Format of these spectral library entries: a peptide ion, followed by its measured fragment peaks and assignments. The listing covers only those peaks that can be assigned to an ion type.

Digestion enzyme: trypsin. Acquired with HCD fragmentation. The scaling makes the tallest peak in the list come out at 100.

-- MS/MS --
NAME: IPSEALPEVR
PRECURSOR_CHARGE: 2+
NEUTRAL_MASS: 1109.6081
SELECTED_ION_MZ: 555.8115
mz 157.10 intens 18 [internal PS-CO]
mz 173.09 intens 22 [internal EA-CO]
mz 175.12 intens 23 [y1]
mz 183.15 intens 15 [a2]
mz 185.09 intens 21 [internal PS]
mz 201.09 intens 20 [internal EA]
mz 274.19 intens 30 [y2]
mz 385.17 intens 18 [internal PSEA]
mz 498.26 intens 13 [b5]
mz 499.27 intens 39 [y9²⁺]
mz 500.28 intens 68 [y4]
mz 613.37 intens 17 [y5]
mz 684.40 intens 44 [y6]
mz 813.45 intens 29 [y7]
mz 900.48 intens 100 [y8]
mz 997.53 intens 22 [y9]
Assignment confidence: confident, 99%

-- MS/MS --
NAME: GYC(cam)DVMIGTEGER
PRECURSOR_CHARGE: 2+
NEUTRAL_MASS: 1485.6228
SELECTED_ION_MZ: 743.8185
mz 175.12 intens 11 [y1]
mz 193.10 intens 25 [a2]
mz 221.09 intens 10 [b2]
mz 276.06 intens 38 [internal C(cam)D]
mz 361.18 intens 13 [y3]
mz 375.13 intens 25 [internal C(cam)DV]
mz 381.12 intens 9 [b3]
mz 490.23 intens 8 [y4]
mz 496.15 intens 11 [b4]
mz 506.17 intens 2 [internal C(cam)DVM]
mz 567.22 intens 3 [a5]
mz 591.27 intens 4 [y5]
mz 595.22 intens 5 [b5]
mz 631.27 intens 9 [y6-NH3]
mz 648.29 intens 100 [y6]
mz 761.38 intens 59 [y7]
mz 875.40 intens 3 [y8-NH3]
mz 892.42 intens 96 [y8]
mz 991.49 intens 22 [y9]
mz 1106.52 intens 31 [y10]
mz 1266.55 intens 15 [y11]
Assignment confidence: confident, 99%

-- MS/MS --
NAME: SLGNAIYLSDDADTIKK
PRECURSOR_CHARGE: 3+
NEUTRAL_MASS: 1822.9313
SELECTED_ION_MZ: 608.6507
mz 147.11 intens 8 [y1]
mz 172.07 intens 16 [internal GN]
mz 173.13 intens 100 [a2]
mz 201.12 intens 27 [b2]
mz 243.11 intens 36 [internal GNA]
mz 249.16 intens 14 [internal IY-CO]
mz 275.21 intens 11 [y2]
mz 277.15 intens 10 [internal IY]
mz 356.19 intens 8 [internal LGNA]
mz 604.36 intens 4 [y5]
mz 634.82 intens 7 [y11²⁺]
mz 675.40 intens 8 [y6]
mz 790.43 intens 4 [y7]
mz 905.45 intens 12 [y8]
mz 992.48 intens 41 [y9]
mz 1105.57 intens 31 [y10]
mz 1268.64 intens 33 [y11]
Assignment confidence: confident, 99%

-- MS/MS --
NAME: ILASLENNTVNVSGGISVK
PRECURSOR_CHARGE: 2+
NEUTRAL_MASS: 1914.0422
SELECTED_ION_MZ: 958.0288
mz 173.13 intens 21 [internal SL-CO]
mz 185.13 intens 17 [internal LA]
mz 199.18 intens 62 [a2]
mz 201.12 intens 30 [internal SL]
mz 227.18 intens 75 [b2]
mz 254.15 intens 69 [internal LAS-H2O]
mz 272.16 intens 46 [internal LAS]
mz 298.21 intens 26 [b3]
mz 333.21 intens 38 [y3]
mz 367.23 intens 51 [b4-H2O]
mz 385.24 intens 32 [b4]
mz 560.34 intens 37 [y6]
mz 647.37 intens 100 [y7]
mz 746.45 intens 28 [y8]
mz 860.48 intens 100 [y9]
mz 1060.60 intens 51 [y11]
mz 1157.62 intens 18 [y12-NH3]
mz 1174.64 intens 28 [y12]
mz 1288.69 intens 69 [y13]
mz 1400.70 intens 26 [y14-NH3]
mz 1417.73 intens 63 [y14]
mz 1418.74 intens 65 [y14 13C]
mz 1530.79 intens 38 [y15]
mz 1617.85 intens 18 [y16]
Assignment confidence: confident, 99%

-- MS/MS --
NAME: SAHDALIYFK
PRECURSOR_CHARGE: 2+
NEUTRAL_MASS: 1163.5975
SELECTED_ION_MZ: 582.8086
mz 147.11 intens 77 [y1]
mz 294.18 intens 62 [y2]
mz 300.15 intens 17 [internal DAL]
mz 324.13 intens 15 [internal AHD]
mz 411.16 intens 16 [b4]
mz 457.25 intens 52 [y3]
mz 482.20 intens 54 [b5]
mz 503.77 intens 100 [y8²⁺]
mz 595.28 intens 93 [b6]
mz 708.37 intens 46 [b7]
Assignment confidence: confident, 99%